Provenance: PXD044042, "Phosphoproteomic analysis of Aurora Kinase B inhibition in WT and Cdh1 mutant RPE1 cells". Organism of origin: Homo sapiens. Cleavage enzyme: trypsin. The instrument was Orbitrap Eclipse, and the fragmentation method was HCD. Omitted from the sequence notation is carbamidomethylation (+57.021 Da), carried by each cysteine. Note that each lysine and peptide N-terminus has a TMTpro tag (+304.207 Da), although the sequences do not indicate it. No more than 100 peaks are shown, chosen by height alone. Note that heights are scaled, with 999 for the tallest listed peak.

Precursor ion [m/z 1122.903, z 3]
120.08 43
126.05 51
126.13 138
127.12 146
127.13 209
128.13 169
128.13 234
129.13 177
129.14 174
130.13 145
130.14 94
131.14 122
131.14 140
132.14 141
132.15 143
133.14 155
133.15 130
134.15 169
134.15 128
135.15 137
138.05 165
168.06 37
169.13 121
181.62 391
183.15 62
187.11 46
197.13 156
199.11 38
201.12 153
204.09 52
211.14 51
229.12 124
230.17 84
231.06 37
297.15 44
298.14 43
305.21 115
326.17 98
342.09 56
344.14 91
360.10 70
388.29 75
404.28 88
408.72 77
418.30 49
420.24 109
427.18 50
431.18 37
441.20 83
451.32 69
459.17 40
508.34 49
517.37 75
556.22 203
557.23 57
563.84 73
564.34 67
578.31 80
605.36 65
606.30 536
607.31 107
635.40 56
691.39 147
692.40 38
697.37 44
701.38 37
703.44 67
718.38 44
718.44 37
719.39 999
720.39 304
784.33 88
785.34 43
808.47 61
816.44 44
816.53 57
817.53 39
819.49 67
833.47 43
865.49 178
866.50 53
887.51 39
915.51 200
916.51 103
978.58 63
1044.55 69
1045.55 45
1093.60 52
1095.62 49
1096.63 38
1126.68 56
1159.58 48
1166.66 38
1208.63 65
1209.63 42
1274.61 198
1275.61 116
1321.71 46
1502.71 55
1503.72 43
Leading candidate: DGELPVEDDIDLSDVELDDLGKDEL
Assignment confidence: 99%
Modifications: only the fixed ones | Elemental formula: C132[13C]14H234N28[15N]4O57 | Calculated monoisotopic mass: 3365.6747 Da | Cleavages seen: 15 of 24 | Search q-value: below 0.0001 | Neutral mass: 3365.687 Da | Order not shown by the fragments: G2-E3, I10-D11, L12-E16, K22-L25
Fragment matches: [(126.13, "tag reporter"), (127.12, "tag reporter"), (127.13, "tag reporter"), (128.13, "tag reporter"), (128.13, "tag reporter"), (129.13, "tag reporter"), (129.14, "tag reporter"), (130.13, "tag reporter"), (130.14, "tag reporter"), (131.14, "tag reporter"), (131.14, "tag reporter"), (132.14, "tag reporter"), (132.15, "tag reporter"), (133.14, "tag reporter"), (133.15, "tag reporter"), (134.15, "tag reporter"), (134.15, "tag reporter"), (135.15, "tag reporter"), (305.21, "tag ion"), (326.17, "internal PVE"), (342.09, "internal EDD-H2O"), (344.14, "internal VED"), (360.10, "internal EDD"), (420.24, "b1"), (431.18, "internal DLSD"), (441.20, "internal PVED"), (459.17, "internal VEDD"), (556.22, "internal PVEDD"), (557.23, "internal PVEDD+i"), (578.31, "a3"), (605.36, "internal GKD"), (606.30, "b3"), (607.31, "b3+i"), (691.39, "a4"), (692.40, "a4+i"), (701.38, "b4-H2O"), (718.44, "internal DLGK"), (719.39, "b4"), (720.39, "b4+i"), (808.47, "y4"), (816.44, "b5"), (865.49, "y5"), (866.50, "y5+i"), (887.51, "a6"), (915.51, "b6"), (916.51, "b6+i"), (978.58, "y6"), (1044.55, "b7"), (1045.55, "b7+i"), (1093.60, "y7"), (1159.58, "b8"), (1208.63, "y8"), (1209.63, "y8+i"), (1274.61, "b9"), (1275.61, "b9+i"), (1321.71, "y9"), (1502.71, "b11"), (1503.72, "b11+i")]